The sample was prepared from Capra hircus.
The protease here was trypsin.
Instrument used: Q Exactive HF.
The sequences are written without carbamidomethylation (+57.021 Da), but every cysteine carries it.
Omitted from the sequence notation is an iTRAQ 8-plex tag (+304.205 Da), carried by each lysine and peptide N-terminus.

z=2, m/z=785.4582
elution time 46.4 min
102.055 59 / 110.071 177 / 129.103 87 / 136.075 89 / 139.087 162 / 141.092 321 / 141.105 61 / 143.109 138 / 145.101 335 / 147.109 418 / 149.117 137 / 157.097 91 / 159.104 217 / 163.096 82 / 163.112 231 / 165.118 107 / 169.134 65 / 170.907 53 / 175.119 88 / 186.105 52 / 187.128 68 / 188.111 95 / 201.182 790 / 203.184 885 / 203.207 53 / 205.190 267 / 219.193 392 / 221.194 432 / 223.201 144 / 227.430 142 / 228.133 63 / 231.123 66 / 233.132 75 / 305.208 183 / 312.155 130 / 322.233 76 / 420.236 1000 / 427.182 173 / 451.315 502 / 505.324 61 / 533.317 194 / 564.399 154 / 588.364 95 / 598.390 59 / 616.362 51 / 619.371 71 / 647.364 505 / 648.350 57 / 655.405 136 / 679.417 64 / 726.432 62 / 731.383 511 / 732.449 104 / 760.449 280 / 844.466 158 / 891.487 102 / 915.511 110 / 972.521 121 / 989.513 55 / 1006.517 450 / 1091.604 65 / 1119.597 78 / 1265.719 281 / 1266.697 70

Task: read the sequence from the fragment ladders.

The uncharged mass of the precursor at m/z 785.4582 (2+) is 1568.902 Da.

y-ion ladder, read starting at the C-terminus, from H2O plus a proton (19.018):
y1 451.315: +432.297 = K(+304.21)
y2 564.399: +113.084 = L/I
y3 679.417: +115.018 = D
MH+ - last y ion: 890.49 = an unread stretch

b ladder (N-terminus first), start = proton (1.007):
b1 420.236: +419.229 = D with the terminal +304.21
b2 533.317: +113.081 = L/I
b3 647.364: +114.047 = N
b4 760.449: +113.085 = L/I
b5 891.487: +131.038 = M
b6 1006.517: +115.030 = D
b7 1119.597: +113.080 = L/I
What is left from the last b ion to MH+ less water: 432.30 = K(+304.21)

Match: DLNLMDIK, calculated mass 1568.906 Da. The masses do not tell L from I, so that choice is not read from the ladders.

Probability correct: 0.99
Annotated peaks: [(451.315, "y1+"), (564.399, "y2+"), (679.417, "y3+"), (420.236, "b1+"), (533.317, "b2+"), (647.364, "b3+"), (760.449, "b4+"), (891.487, "b5+"), (1006.517, "b6+"), (1119.597, "b7+"), (505.324, "a2+"), (619.371, "a3+"), (732.449, "a4+"), (1091.604, "a7+")]